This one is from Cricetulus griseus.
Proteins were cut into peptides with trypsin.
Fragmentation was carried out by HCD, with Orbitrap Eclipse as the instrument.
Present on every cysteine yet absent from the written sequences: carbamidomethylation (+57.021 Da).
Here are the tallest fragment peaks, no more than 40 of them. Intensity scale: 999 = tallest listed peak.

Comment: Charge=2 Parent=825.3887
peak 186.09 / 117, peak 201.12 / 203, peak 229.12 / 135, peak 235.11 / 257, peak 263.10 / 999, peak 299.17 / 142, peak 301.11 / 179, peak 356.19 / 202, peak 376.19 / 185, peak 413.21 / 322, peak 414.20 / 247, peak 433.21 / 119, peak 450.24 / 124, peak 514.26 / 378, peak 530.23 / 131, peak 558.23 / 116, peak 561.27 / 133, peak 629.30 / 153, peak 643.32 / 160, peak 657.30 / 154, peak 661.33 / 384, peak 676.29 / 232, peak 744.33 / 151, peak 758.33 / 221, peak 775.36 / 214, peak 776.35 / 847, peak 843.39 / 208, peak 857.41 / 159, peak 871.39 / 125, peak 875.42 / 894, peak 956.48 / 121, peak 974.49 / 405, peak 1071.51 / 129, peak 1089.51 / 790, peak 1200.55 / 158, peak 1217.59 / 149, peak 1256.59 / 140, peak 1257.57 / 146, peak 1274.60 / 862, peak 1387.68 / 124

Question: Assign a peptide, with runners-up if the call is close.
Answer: FDLGQDVVDFTGHSL
Chance of being right: 99%

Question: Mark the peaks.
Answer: 186.09 is GQ internal; 201.12 is y2-H2O; 229.12 is DL internal; 235.11 is a2; 263.10 is b2; 299.17 is LGQ internal; 301.11 is GQD internal; 356.19 is y3; 376.19 is b3; 413.21 is y4; 414.20 is DLGQ internal; 433.21 is b4; 514.26 is y5; 561.27 is b5; 629.30 is y12-NH3²⁺; 643.32 is y6-H2O; 661.33 is y6; 676.29 is b6; 758.33 is b7-NH3; 775.36 is b7; 776.35 is y7; 857.41 is b8-NH3; 875.42 is y8; 956.48 is y9-H2O; 974.49 is y9; 1071.51 is y10-H2O; 1089.51 is y10; 1200.55 is y11-NH3; 1217.59 is y11; 1256.59 is y12-H2O; 1257.57 is y12-NH3; 1274.60 is y12; 1387.68 is y13

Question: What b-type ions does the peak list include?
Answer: b2, b3, b4, b5, b6 and b7.